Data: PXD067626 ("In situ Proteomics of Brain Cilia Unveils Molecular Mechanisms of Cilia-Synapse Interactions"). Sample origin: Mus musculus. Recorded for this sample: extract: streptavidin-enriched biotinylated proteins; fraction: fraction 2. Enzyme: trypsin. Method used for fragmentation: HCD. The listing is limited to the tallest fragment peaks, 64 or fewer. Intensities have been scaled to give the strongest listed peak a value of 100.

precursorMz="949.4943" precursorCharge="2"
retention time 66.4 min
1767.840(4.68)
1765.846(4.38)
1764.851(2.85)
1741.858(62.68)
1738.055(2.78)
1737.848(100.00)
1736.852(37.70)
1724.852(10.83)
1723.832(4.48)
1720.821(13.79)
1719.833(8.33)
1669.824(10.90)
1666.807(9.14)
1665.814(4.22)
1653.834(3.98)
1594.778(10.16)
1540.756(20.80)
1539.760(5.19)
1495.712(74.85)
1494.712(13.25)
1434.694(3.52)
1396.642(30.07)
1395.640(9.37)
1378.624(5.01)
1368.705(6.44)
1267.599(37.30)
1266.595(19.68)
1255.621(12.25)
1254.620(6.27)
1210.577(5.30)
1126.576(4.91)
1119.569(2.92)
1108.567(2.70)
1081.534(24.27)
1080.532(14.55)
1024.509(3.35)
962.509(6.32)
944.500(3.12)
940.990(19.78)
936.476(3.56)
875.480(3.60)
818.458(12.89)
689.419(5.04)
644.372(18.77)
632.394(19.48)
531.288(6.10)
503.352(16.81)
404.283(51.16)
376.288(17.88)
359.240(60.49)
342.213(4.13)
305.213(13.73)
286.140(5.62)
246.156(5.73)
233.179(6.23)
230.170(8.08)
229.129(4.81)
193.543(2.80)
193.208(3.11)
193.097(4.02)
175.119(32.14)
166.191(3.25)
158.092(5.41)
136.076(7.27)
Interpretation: (+304.21)-VVEGEGSYELGDLAR
Confidence in the match: confident, 99%
Molecular formula: C76[13C]7H133N19[15N]2O29
Calculated mass: 1896.9754 Da
Intensity explained: 42%
Order taken from the database: Y8-E9, G11-D12
Assignments: y_1 (175.119), y_2 (246.156), y_3 (359.240), y_5 (531.288), y_6 (644.372), y_8 (936.476), y_10 (1080.532), y_12 (1266.595), y_13 (1395.640), y_14 (1494.712), b_1 (404.283), b_2 (503.352), b_3 (632.394), b_4 (689.419), b_5 (818.458), b_6 (875.480), b_7 (962.509), b_9 (1254.620), b_12 (1539.760), y_1-NH3 (158.092), y_2-NH3 (229.129), y_3-NH3 (342.213), y_13-NH3 (1378.624), b_7-H2O (944.500), a_1 (376.288), parent-NH3++ (940.990), internal-VEG (286.140), Imm-Y (136.076), cleaved tag (305.213)